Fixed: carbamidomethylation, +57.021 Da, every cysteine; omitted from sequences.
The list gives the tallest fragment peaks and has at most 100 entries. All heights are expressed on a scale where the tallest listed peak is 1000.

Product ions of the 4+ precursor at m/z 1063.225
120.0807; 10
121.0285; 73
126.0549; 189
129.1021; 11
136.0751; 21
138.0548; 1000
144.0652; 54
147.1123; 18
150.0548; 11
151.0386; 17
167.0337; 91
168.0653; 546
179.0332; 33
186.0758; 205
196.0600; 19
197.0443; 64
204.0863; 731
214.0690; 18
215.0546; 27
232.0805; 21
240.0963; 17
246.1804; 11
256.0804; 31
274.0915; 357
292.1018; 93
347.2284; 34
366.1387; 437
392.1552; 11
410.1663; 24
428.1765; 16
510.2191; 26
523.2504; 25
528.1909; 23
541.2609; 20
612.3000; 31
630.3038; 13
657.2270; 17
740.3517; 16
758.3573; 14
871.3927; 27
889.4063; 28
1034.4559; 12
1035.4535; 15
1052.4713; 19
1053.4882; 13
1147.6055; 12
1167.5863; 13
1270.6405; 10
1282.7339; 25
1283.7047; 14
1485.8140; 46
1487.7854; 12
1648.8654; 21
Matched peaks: no assignments
Possible peptides: no peptide assigned
Neutral mass: 4248.871 Da

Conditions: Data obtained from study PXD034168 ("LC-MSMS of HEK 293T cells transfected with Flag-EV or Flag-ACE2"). The biological material was derived from Homo sapiens. The sample: strain: HEK293T; material: cell lysate; genotype: Flag-ACE2 overexpression; treatment: bait: Flag-ACE2; extract: anti-FLAG M2 immunoprecipitation, whole gel lane. The proteins were cleaved with trypsin. The peptide ions were fragmented by HCD; the mass spectrometer was Q Exactive HF.